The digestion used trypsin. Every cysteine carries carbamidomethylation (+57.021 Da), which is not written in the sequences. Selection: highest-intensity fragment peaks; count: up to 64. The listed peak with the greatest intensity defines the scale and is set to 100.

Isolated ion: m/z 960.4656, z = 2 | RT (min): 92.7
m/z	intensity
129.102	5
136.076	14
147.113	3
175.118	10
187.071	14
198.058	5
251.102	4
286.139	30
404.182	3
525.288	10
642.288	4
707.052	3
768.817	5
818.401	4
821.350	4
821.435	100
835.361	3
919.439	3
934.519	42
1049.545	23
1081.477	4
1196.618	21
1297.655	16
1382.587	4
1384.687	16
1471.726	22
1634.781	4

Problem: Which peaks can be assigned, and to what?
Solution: {"Y immonium": 136.076, "y1": 175.118, "b2": 187.071, "int. YS": 251.102, "b3": 286.139, "y4": 525.288, "y7": 821.435, "y8": 934.519, "y9": 1049.545, "b10-H2O": 1081.477, "y10": 1196.618, "y11": 1297.655, "y12": 1384.687, "y13": 1471.726, "y14": 1634.781}

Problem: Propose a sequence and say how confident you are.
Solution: GEVYSSTFDLPAQNHVR [confident]

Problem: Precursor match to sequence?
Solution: Theoretical m/z 960.4659; mass error -0.4 ppm.

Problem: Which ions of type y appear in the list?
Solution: y1, y4, y7, y8, y9, y10, y11, y12, y13 and y14.

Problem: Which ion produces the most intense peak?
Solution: Peak m/z 821.435 -> y7: the last 7 residues (PAQNHVR), charge 1+.